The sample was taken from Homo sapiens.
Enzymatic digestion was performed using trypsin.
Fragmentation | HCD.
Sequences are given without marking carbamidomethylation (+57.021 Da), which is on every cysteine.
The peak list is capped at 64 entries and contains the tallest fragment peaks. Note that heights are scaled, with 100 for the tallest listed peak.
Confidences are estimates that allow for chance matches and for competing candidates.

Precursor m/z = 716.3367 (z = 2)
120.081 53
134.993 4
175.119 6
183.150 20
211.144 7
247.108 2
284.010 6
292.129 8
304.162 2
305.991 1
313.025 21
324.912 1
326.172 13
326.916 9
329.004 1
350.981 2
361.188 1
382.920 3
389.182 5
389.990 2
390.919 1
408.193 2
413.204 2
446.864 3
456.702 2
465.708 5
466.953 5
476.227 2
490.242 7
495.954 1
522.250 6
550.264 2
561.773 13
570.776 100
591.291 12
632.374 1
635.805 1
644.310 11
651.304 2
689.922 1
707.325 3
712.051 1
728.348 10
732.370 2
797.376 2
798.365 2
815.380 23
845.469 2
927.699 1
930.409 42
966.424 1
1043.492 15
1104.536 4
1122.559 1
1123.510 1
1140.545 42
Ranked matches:
- SGFPIDSHTWER: firm, 99%
Calculated monoisotopic mass: 1430.6579 Da; Cleavages seen: 10 of 11; Protein match: Tubulinyl-Tyr carboxypeptidase 2 (VASH2, Q86V25); Position in protein: 54-65; Stretches of unproven order: S1-G2
Matched peaks: y9++ at 570.776, imm(F) at 120.081, y7 at 930.409, y9 at 1140.545, y6 at 815.380, int PI-CO at 183.150, y8 at 1043.492, int PID at 326.172, y9-H2O++ at 561.773, y4 at 591.291, y10++ at 644.310, y5 at 728.348, b3 at 292.129, int PI at 211.144, y3 at 490.242, y1 at 175.119, y8++ at 522.250, y7++ at 465.708, b4 at 389.182, precursor-H2O++ at 707.325, y2 at 304.162, y7-H2O++ at 456.702, int PIDSH at 550.264, y6++ at 408.193, y6-H2O at 797.376, int PIDS at 413.204, y9-NH3 at 1123.510, a4 at 361.188